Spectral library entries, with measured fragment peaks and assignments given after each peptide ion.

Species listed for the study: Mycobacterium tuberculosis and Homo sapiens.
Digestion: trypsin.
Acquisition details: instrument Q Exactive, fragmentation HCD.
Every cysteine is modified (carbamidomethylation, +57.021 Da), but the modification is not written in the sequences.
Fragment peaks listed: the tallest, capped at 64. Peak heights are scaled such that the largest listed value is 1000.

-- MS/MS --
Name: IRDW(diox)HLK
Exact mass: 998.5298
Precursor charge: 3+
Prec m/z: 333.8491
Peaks
(101.0710, 63)|(110.0713, 568) immonium H|(112.0869, 155) immonium R-NH3|(115.0864, 177)|(116.0706, 70)|(119.0490, 125)
(120.0806, 467)|(127.0865, 83) b2-NH3^2|(129.1020, 944) y1-H2O|(130.0651, 134)|(130.0860, 556) y1-NH3|(136.0753, 1000)
(141.1020, 102)|(146.0597, 236)|(147.0434, 66)|(147.1124, 565) y1|(148.0387, 79)|(156.1126, 68)
(158.0924, 98)|(173.1276, 80)|(174.0546, 171)|(175.1184, 612)|(185.1036, 73)|(187.1433, 137)
(199.1799, 101)|(204.1343, 67)|(223.1553, 97)|(226.1177, 95)|(251.1496, 100)|(253.1650, 422) b2-NH3
(255.1447, 72)|(260.1958, 188) y2|(265.1061, 81)|(270.1914, 131) b2|(272.1340, 131)|(272.1718, 131)
(288.2014, 125)|(295.6728, 100)|(300.1342, 184)|(313.1914, 243)|(313.2332, 96)|(314.1352, 76)
(347.6723, 102)|(356.6788, 301)|(385.2171, 191) b3|(387.2691, 82)|(400.2660, 132)|(401.2902, 65)
(402.2449, 261)|(418.2379, 62)|(428.2605, 64)|(440.2626, 65)|(484.2863, 60)|(501.3132, 128)
(528.3243, 152)|(565.3065, 72)|(575.2896, 121) a4|(599.2672, 96)|(603.2867, 106) b4|(625.3754, 91)
(627.2599, 144) int. RDW(diox)H|(680.3270, 66)|(712.3495, 127) a5|(740.3419, 87) b5
Match probability: 90%

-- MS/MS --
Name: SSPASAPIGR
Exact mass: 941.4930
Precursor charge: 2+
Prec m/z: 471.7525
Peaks
(101.0710, 232)|(102.0549, 143)|(110.0712, 102)|(112.0868, 133) immonium R-NH3|(115.0867, 126)|(116.0705, 58)
(120.0806, 371)|(127.0865, 54)|(129.0655, 107)|(129.1021, 990)|(130.0859, 160)|(131.0809, 117)
(133.0427, 298)|(136.0754, 329)|(141.1019, 512)|(143.1175, 90)|(147.0760, 164) a2|(147.1124, 197)
(158.0917, 142) y1-NH3|(159.0758, 175)|(161.0377, 95)|(169.0965, 432)|(173.1283, 135)|(175.0708, 56) b2
(175.0859, 93)|(175.1183, 763) y1|(183.0543, 153)|(189.1018, 86)|(201.0865, 92)|(222.1231, 91)
(226.1180, 89)|(228.1336, 84)|(235.0883, 125)|(238.1176, 89) int. SPA-H2O|(240.1335, 149)|(244.1639, 56)
(256.1295, 180) int. SPA|(258.1444, 106)|(263.0842, 245)|(280.1105, 769)|(286.1494, 149)|(303.1768, 122)
(308.1053, 100)|(309.1549, 111)|(313.1287, 92)|(384.7213, 389) y8^2|(425.2525, 55) y4-NH3|(442.2763, 562) y4
(454.2190, 193)|(487.2383, 360)|(498.2652, 145)|(505.2487, 143)|(513.3130, 189) y5|(555.2857, 294)
(600.3441, 1000) y6|(604.3075, 172)|(615.2938, 133)|(616.2806, 213)|(633.3084, 303)|(671.3815, 731) y7
(683.3428, 209)|(703.3730, 81)|(768.4367, 295) y8|(780.3695, 124)
Match probability: 99%

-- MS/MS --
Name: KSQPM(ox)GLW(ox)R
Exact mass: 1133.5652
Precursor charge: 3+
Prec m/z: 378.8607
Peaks
(101.0711, 163) immonium Q|(102.0550, 141)|(105.0660, 172)|(110.0712, 154)|(112.0869, 190) immonium R-NH3|(115.0864, 144)
(116.0705, 135)|(120.0807, 406)|(129.0658, 98)|(129.1020, 980)|(130.0861, 297)|(136.0754, 495)
(143.1177, 231)|(147.1124, 350)|(157.0755, 112)|(157.1334, 174)|(158.0919, 230) y1-NH3|(173.1275, 96)
(175.0862, 268)|(175.1185, 1000) y1|(180.0946, 99)|(181.0963, 249)|(181.1330, 91)|(185.1292, 87)
(185.1649, 96)|(187.1432, 97)|(195.1122, 133)|(197.1279, 153)|(198.6152, 99)|(199.1800, 348)
(201.0980, 112)|(215.1381, 104)|(216.0979, 166)|(227.1748, 96)|(245.0953, 116)|(288.2018, 121)
(302.1161, 97) int. PM(ox)G|(309.1546, 89)|(323.1725, 368)|(327.1650, 119) b3-NH3|(342.1548, 202)|(344.1919, 396) b3
(359.1818, 390) y2-H2O|(360.1621, 88) y2-NH3|(364.1961, 189)|(377.1920, 466) y2|(419.2261, 110)|(423.2339, 92) b4-H2O
(441.2440, 187) b4|(459.2658, 100)|(490.2772, 96) y3|(512.2448, 129)|(515.3294, 208)|(517.3077, 115)
(531.2849, 91)|(532.3097, 207)|(547.2979, 663) y4|(548.2908, 248)|(574.2902, 97)|(628.4133, 218)
(630.3303, 161) y5-CH4SO|(645.3266, 187)|(659.3139, 308)|(727.3849, 224) y6-CH4SO
Match probability: 90%